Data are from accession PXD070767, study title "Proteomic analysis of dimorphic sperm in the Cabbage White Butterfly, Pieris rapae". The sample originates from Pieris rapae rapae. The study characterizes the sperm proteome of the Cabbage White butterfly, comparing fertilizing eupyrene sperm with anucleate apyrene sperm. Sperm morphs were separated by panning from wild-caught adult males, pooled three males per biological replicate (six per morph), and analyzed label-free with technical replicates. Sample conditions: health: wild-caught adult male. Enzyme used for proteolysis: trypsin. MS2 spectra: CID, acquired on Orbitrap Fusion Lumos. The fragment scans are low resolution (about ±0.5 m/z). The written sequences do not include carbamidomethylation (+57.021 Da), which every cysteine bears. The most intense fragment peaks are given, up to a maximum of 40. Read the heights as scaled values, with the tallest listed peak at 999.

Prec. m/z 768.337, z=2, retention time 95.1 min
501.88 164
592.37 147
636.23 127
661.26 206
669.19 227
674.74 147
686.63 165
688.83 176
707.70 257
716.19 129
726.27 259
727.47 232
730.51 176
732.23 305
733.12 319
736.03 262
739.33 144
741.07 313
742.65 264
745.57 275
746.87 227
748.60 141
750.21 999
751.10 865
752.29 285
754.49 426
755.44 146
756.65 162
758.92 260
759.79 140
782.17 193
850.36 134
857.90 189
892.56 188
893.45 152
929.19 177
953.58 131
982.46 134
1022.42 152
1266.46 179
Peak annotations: 736.03 [b7-H2O] | 669.19 [y5] | 782.17 [y6] | 929.19 [y7] | 982.46 [b9]
Sequences that fit:
  GAAYDEFIDEFMK 90%
Elemental formula: C70H98N14O23S
Matched intensity: 10%
Backbone bonds with an ion: 4 of 12
Neutral mass: 1534.659 Da